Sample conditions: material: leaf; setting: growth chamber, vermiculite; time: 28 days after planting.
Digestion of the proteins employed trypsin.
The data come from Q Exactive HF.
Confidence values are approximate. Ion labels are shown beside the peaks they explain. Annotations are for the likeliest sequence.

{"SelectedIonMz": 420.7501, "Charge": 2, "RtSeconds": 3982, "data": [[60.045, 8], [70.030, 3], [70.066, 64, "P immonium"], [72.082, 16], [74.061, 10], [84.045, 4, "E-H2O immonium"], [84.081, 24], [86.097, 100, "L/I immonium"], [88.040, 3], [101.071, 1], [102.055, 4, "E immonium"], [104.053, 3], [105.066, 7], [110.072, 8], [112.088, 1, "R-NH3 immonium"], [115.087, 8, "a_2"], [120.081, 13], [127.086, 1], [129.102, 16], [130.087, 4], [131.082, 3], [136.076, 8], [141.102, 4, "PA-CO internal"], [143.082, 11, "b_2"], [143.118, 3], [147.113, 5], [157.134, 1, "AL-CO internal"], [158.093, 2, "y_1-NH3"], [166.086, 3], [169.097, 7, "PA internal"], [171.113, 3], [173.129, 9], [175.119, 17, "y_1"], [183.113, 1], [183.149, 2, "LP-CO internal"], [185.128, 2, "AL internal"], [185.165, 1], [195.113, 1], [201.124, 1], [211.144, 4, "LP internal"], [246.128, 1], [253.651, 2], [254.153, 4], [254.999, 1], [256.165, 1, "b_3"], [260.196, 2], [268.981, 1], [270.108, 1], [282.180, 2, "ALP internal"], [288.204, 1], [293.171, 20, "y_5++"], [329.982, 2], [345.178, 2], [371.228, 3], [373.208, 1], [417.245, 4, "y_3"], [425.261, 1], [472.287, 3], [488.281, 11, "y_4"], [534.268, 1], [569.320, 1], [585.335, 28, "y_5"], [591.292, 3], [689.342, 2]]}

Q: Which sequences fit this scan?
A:
1. AALPALER (prob. 95%)

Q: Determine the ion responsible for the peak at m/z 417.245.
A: The peak at m/z 417.245 is the ion y_3, which here means the last 3 residues (LER), charge 1+.

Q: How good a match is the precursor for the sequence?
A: The expected m/z is 420.7505, making the error -1.0 ppm.

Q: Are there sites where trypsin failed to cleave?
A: The peptide contains none.

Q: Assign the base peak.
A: The ion L/I immonium gives the peak at m/z 86.097; it corresponds to the immonium ion of leucine or isoleucine.